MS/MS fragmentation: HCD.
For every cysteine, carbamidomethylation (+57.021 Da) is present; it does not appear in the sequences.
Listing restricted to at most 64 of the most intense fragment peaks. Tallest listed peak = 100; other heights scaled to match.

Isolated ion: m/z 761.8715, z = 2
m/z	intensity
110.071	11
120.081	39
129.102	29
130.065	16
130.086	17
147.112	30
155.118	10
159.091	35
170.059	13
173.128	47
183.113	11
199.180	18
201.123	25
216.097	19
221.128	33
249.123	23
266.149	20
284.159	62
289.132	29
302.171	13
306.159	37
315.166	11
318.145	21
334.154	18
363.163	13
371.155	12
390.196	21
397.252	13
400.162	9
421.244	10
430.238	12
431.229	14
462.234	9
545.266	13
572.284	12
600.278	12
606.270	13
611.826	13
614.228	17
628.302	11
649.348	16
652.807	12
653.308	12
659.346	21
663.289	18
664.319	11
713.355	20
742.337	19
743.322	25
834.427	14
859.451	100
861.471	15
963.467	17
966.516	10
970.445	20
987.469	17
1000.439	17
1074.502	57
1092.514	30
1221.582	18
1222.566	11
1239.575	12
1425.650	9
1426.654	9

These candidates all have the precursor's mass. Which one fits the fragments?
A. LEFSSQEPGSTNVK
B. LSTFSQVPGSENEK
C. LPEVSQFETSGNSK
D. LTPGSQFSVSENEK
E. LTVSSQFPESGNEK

Answer: B
In terms of matched b and y ions, the counts are 2 for A, 10 for B, 1 for C, 3 for D and 3 for E.

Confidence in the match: very high, 99%
Fragment assignments: 147.112 = y1 +K; 390.196 = y3 +NE; 606.270 = y5 +SE; 663.289 = y6 +G; 987.469 = y9 +QVP; 1074.502 = y10 +S; 1221.582 = y11 +F; 201.123 = b2 +LS; 302.171 = b3 +T; 664.319 = b6 +FSQ; 129.102 = y1-H2O; 130.086 = y1-NH3; 742.337 = y7-H2O; 743.322 = y7-NH3; 970.445 = y9-NH3; 652.807 = y12-H2O++; 653.308 = y12-NH3++; 183.113 = b2-H2O; 284.159 = b3-H2O; 431.229 = b4-H2O; 173.128 = a2; 315.166 = internal-SQV; 363.163 = internal-FSQ; 371.155 = internal-PGSE; 462.234 = internal-FSQV; 120.081 = F immonium